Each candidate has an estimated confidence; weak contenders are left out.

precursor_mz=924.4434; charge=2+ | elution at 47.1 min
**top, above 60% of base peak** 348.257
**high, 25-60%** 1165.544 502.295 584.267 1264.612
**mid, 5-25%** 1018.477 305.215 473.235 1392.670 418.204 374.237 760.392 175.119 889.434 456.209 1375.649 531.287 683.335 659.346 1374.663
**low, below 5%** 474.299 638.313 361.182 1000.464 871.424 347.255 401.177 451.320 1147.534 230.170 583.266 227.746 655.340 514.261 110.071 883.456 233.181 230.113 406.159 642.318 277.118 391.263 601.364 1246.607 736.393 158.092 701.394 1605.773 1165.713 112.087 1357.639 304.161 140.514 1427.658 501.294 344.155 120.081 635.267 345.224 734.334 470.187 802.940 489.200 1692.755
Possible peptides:
1. (+304.21)-C(+47.98)QVFEETQIGGER | fairly high
Matched intensity: 58%; Cleavages seen: 12 of 12; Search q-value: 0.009; Protein: T-complex protein 1 subunit eta (CCT7, Q99832); Organism: Homo sapiens; Measured neutral mass: 1846.872 Da; Stretches of unproven order: none
What each peak is: imm R-NH3 = 112.087, imm F = 120.081, y1-NH3 = 158.092, y1 = 175.119, internal TQ = 230.113, internal FE = 277.118, y2 = 304.161, cleaved tag = 305.215, y3-NH3 = 344.155, y3 = 361.182, y4-NH3 = 401.177, internal FEE = 406.159, y4 = 418.204, b1 = 456.209, y5-NH3 = 514.261, y5 = 531.287, b2 = 584.267, y6-NH3 = 642.318, a3 = 655.340, y6 = 659.346, b3 = 683.335, y7 = 760.392, y8-H2O = 871.424, y8 = 889.434, y9-H2O = 1000.464, y9 = 1018.477, y10-H2O = 1147.534, y10 = 1165.544, y11-H2O = 1246.607, y11 = 1264.612, y12-H2O = 1374.663, y12-NH3 = 1375.649, y12 = 1392.670

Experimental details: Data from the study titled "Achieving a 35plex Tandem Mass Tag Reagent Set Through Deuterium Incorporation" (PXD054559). This one is from Homo sapiens. Cell lysis in 8 M urea/EPPS, reduction (TCEP), alkylation (iodoacetamide), chloroform-methanol precipitation, Lys-C/trypsin digestion, TMTpro/TMTproD labelling with bridge channel, pooling, Sep-Pak desalting; Orbitrap Exploris 480 / Eclipse LC-MS/MS. Experimental condition: material: cells. Enzyme used for proteolysis: trypsin. Acquired with HCD fragmentation.